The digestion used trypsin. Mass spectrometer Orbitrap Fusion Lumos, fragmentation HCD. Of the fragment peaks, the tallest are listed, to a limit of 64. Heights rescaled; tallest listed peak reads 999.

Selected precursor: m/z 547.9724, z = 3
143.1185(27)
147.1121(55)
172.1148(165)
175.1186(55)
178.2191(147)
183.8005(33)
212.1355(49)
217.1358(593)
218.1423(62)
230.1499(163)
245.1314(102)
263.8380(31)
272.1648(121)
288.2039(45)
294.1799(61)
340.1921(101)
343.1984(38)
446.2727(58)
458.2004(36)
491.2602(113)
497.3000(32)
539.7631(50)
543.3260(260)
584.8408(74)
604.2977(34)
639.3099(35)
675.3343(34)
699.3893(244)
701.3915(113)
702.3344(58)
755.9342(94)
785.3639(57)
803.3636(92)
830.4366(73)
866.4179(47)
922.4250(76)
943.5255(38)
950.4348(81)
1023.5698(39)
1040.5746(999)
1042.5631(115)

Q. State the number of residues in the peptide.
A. 16 amino acid residues.

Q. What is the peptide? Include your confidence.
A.
- MLGATKPLESAPGTIR [0.99]

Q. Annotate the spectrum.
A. y1+ (175.1186), a2+ (217.1358), int TK (230.1499), b2+ (245.1314), y5++ (272.1648), y2+ (288.2039), int LGAT (343.1984), y4+ (446.2727), y5+ (543.3260), y11++ (584.8408), b7+ (699.3893), y7+ (701.3915), y15++ (755.9342), y8+ (830.4366), y9+ (943.5255), y10+ (1040.5746)

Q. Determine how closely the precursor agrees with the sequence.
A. The calculated m/z comes out at 547.9713, for an error of +2.1 ppm.

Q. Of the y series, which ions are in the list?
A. y1, y2, y4, y5, y7, y8, y9, y10, y11 and y15.

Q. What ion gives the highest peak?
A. The peak at m/z 1040.5746 comes from y10+, that is, the last 10 residues (PLESAPGTIR), charge 1+.

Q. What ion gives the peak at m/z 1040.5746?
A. Peak m/z 1040.5746 -> y10+: the last 10 residues (PLESAPGTIR), charge 1+.